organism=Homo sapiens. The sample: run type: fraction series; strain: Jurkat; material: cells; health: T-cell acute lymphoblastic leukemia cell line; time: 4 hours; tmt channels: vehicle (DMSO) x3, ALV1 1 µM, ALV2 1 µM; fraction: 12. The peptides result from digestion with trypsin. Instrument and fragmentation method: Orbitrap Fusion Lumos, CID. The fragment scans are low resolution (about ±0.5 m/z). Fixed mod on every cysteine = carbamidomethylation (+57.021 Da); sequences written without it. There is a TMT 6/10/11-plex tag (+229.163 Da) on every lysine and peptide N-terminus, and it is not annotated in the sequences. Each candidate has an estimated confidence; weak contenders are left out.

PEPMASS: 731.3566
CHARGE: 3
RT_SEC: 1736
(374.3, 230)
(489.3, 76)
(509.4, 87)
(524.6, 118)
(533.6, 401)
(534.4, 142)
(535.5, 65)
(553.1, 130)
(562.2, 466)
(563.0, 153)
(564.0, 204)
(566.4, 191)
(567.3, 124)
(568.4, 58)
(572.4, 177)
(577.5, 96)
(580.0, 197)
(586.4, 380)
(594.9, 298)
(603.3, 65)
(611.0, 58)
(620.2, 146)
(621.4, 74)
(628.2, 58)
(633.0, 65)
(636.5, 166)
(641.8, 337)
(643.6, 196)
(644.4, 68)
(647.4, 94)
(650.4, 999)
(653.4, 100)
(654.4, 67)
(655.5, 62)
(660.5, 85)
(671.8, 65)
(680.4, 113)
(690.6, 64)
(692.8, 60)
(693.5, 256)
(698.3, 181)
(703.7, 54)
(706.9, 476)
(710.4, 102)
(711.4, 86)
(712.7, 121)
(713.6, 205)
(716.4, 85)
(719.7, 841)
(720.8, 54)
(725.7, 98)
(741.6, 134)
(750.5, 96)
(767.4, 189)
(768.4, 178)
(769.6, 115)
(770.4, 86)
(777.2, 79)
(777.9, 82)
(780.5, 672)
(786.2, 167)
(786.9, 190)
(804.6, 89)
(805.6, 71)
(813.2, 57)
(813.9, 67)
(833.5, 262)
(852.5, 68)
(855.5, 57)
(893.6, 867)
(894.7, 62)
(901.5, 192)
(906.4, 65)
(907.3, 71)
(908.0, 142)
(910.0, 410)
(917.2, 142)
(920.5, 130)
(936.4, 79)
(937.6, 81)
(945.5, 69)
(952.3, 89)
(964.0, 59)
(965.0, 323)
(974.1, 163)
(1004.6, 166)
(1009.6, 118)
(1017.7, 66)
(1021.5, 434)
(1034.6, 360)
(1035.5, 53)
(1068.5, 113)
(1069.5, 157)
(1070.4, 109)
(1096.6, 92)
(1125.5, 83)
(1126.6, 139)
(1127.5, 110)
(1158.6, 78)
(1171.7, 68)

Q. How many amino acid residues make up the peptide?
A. It contains 18 residues.

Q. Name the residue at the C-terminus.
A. Arginine (R).

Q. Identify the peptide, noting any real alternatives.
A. ESSNSVSNHQLSGFDQAR
Assignment confidence: 99%
Also possible: none

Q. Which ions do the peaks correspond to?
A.
650.4: b10++
893.6: y8
780.5: y7
706.9: b11++
1021.5: y9
910.0: b15++
586.4: b9++
1034.6: b8
965.0: b16-H2O++
833.5: b6
693.5: y6
374.3: y3
580.0: y10++
636.5: y5
1004.6: y9-NH3
974.1: b16++
741.6: b12-H2O++
920.5: b7
1009.6: b17++
680.4: y12++
725.7: prec-H2O+++
750.5: b12++
647.4: b4
1158.6: y10
489.3: y4
852.5: b14++
1171.7: b9
894.7: y8 iso1
1035.5: b8 iso1

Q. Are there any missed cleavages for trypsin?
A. Zero missed sites.

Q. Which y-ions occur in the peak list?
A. y3, y4, y5, y6, y7, y8, y9, y10 and y12.

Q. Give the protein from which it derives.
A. HBS1-like protein (HBS1L, Q9Y450), residues 63 to 80.

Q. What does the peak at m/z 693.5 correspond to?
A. At m/z 693.5: y6, corresponding to the last 6 residues (GFDQAR), charge 1+.